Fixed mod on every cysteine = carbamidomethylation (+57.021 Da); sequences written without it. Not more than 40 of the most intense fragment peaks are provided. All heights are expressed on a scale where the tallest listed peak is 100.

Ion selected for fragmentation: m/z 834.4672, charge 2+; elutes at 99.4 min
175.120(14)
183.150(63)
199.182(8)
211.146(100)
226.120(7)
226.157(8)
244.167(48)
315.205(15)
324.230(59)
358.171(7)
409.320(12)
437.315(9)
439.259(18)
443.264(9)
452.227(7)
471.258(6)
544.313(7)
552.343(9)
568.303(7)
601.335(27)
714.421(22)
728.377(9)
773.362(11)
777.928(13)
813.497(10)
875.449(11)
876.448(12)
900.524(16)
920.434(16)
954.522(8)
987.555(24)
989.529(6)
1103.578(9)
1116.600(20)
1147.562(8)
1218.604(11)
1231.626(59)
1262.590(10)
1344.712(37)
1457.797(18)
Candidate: LPLIDESSVLGTQAPK (99%)
Modified residues: none
Elemental formula: C74H126N18O25
Calculated mass: 1666.9142 Da
Mass error: +3.4 ppm
Cleavages seen: 14 of 15
Annotated peaks: a2 at 183.150; b2 at 211.146; y2-H2O at 226.157; y2 at 244.167; y3 at 315.205; b3 at 324.230; a4 at 409.320; b4 at 437.315; internal-PLID at 439.259; y4 at 443.264; y5 at 544.313; b5 at 552.343; internal-PLIDE at 568.303; y6 at 601.335; y7 at 714.421; y15(2+) at 777.928; y8 at 813.497; y9 at 900.524; b9 at 954.522; y10 at 987.555; y11 at 1116.600; y12 at 1231.626; y13 at 1344.712; y14 at 1457.797

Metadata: Taxon: Bombyx mori. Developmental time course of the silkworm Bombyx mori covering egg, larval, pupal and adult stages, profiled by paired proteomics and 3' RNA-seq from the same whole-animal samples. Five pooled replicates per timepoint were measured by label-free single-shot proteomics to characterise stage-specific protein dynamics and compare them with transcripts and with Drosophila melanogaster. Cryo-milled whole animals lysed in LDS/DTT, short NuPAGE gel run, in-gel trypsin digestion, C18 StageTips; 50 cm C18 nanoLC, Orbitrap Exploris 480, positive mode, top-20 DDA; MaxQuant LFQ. Proteolysis: trypsin. Measured on Orbitrap Exploris 480 (HCD).